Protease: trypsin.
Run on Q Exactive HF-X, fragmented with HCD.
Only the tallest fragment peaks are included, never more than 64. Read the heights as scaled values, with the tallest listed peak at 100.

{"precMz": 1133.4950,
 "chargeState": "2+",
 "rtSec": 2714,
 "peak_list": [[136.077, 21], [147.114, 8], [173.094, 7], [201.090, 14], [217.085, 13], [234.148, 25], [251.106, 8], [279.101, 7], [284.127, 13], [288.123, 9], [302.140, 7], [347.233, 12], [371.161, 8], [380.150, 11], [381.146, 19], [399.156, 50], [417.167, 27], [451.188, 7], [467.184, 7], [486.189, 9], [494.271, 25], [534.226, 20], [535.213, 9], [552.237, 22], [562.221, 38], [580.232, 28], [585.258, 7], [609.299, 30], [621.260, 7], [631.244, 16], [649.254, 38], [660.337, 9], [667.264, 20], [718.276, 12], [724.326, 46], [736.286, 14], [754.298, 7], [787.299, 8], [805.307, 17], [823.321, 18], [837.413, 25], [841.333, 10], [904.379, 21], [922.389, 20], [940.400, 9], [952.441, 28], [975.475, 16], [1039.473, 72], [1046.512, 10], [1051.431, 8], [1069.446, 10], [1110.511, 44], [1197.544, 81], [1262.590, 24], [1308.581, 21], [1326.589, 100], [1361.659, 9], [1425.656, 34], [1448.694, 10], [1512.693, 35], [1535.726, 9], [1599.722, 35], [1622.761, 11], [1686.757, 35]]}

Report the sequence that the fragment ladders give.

The precursor has m/z 1133.4950 and charge 2+, which gives a neutral mass of 2264.975 Da.

The y ladder begins at 19.018 (water plus a proton) and is read from the C-terminus:
y1 147.114: +128.096 = K
y2 234.148: +87.034 = S
y3 347.233: +113.085 = L/I
y4 494.271: +147.038 = M(+15.99)
y5 609.299: +115.028 = D
y6 724.326: +115.027 = D
y7 837.413: +113.087 = L/I
y8 952.441: +115.028 = D
y9 1039.473: +87.032 = S
y10 1110.511: +71.038 = A
y11 1197.544: +87.033 = S
y12 1326.589: +129.045 = E
y13 1425.656: +99.067 = V
y14 1512.693: +87.037 = S
y15 1599.722: +87.029 = S
y16 1686.757: +87.035 = S
Between the last y ion and the whole peptide (MH+): 579.23 = a gap of unknown composition

b series read N-terminus first; origin at a proton (1.007):
b2 201.090: +200.083 = a gap that could be A + E
b3 302.140: +101.050 = T
b4 417.167: +115.027 = D
b5 580.232: +163.065 = Y
b6 667.264: +87.032 = S
b7 754.298: +87.034 = S
b8 841.333: +87.035 = S
b9 940.400: +99.067 = V
b10 1069.446: +129.046 = E

These singly charged ions give only part of the sequence: {200.083}TDYSSSVESASDLDDM[+15.9949]LSK. L stands for leucine or isoleucine, which have the same mass.

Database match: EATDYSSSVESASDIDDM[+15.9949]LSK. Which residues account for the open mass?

EA weighs 200.080, for the gap of 200.083.
Whole peptide: calculated 2264.948 Da, measured 2264.975.

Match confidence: 99%
Interpreted peaks:
136.077,imm Y
147.114,y1
173.094,a2
201.090,b2
217.085,internal TD
234.148,y2
251.106,internal YS
279.101,internal DY
284.127,b3-H2O
288.123,internal ATD
302.140,b3
347.233,y3
380.150,internal TDY
399.156,b4-H2O
417.167,b4
451.188,internal ATDY
467.184,internal TDYS
494.271,y4
552.237,a5
562.221,b5-H2O
580.232,b5
609.299,y5
649.254,b6-H2O
667.264,b6
724.326,y6
736.286,b7-H2O
754.298,b7
823.321,b8-H2O
837.413,y7
841.333,b8
922.389,b9-H2O
940.400,b9
952.441,y8
975.475,y9-CH4SO
1039.473,y9
1046.512,y10-CH4SO
1051.431,b10-H2O
1069.446,b10
1110.511,y10
1197.544,y11
1262.590,y12-CH4SO
1308.581,y12-H2O
1326.589,y12
1361.659,y13-CH4SO
1425.656,y13
1448.694,y14-CH4SO
1512.693,y14
1535.726,y15-CH4SO
1599.722,y15
1622.761,y16-CH4SO
1686.757,y16